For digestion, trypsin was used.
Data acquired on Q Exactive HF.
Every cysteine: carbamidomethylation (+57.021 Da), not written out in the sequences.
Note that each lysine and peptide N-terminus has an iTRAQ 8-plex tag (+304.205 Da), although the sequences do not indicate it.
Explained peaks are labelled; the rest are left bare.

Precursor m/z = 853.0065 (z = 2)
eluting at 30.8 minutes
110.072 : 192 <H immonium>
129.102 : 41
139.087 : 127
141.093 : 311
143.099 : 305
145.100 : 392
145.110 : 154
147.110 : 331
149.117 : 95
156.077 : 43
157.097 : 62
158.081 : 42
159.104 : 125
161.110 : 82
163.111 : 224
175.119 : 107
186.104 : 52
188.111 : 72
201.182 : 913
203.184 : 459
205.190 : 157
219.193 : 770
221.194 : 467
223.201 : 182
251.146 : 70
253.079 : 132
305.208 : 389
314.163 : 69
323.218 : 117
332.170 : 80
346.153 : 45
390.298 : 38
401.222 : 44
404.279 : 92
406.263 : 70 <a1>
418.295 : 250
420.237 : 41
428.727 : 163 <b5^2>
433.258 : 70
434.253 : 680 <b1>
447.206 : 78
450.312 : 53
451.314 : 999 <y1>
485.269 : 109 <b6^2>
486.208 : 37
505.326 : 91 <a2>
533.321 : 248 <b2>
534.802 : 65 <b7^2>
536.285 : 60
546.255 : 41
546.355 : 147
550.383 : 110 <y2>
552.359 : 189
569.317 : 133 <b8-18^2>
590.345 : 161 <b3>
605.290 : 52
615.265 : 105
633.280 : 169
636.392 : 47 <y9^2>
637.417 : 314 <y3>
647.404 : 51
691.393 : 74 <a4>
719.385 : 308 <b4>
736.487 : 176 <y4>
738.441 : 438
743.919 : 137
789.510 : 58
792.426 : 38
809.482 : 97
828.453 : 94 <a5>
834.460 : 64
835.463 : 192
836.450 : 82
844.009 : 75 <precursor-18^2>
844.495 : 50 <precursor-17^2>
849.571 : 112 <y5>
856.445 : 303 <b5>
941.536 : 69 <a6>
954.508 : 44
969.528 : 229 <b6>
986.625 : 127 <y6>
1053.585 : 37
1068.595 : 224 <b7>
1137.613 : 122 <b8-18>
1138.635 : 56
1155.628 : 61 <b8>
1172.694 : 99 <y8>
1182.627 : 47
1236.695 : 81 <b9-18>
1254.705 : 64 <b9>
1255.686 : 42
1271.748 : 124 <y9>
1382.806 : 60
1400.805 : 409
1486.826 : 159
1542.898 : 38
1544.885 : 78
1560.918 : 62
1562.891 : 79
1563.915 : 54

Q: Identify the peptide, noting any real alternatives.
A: EVGEHLVSVK, probability 99%

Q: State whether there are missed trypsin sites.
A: None were missed.

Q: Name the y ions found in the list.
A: y1, y2, y3, y4, y5, y6, y8 and y9.

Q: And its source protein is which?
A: Putative filamin-A isoform X4 (C7M84_021889, A0A3R7Q393), residues 286 to 295.